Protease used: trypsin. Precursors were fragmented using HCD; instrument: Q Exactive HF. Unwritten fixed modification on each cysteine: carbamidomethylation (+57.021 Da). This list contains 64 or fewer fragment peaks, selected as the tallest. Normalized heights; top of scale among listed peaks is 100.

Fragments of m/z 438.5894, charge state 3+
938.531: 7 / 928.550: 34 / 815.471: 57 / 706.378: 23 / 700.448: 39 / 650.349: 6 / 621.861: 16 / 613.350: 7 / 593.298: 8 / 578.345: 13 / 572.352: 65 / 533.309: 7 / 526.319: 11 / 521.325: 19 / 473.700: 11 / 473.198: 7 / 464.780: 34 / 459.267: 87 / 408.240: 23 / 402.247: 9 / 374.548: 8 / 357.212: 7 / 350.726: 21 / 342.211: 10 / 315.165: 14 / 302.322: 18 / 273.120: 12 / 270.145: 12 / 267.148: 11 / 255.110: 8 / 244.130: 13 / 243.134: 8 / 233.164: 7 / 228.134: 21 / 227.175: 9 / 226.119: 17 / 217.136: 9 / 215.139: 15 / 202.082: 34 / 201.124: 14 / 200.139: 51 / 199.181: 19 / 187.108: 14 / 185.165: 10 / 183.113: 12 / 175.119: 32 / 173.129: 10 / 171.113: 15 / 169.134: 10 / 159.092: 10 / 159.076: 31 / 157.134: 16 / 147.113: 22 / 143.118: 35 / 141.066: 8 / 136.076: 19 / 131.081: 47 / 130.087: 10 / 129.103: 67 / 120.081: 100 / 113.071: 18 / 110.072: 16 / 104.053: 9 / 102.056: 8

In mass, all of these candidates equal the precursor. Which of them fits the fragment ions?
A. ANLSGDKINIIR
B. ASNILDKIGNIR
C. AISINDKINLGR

Option B: ASNILDKIGNIR. Ion matches (b and y): 4 for A, 15 for B and 8 for C.

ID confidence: confident, 99%
Peak identities: 131.081 a(2); 141.066 b(2)-H2O; 143.118 int IG-CO; 159.076 b(2); 171.113 int IG; 175.119 y(1); 199.181 int IL-CO; 200.139 int NI-CO; 202.082 int SN; 227.175 int IL; 228.134 int NI; 244.130 int DK; 255.110 b(3)-H2O; 273.120 b(3); 315.165 int SNI; 342.211 y(6)-NH3²⁺; 350.726 y(6)²⁺; 357.212 int LDK; 402.247 y(3); 408.240 y(7)²⁺; 459.267 y(4); 464.780 y(8)²⁺; 521.325 y(9)²⁺; 572.352 y(5); 578.345 y(10)²⁺; 613.350 y(11)-NH3²⁺; 621.861 y(11)²⁺; 700.448 y(6); 815.471 y(7); 928.550 y(8)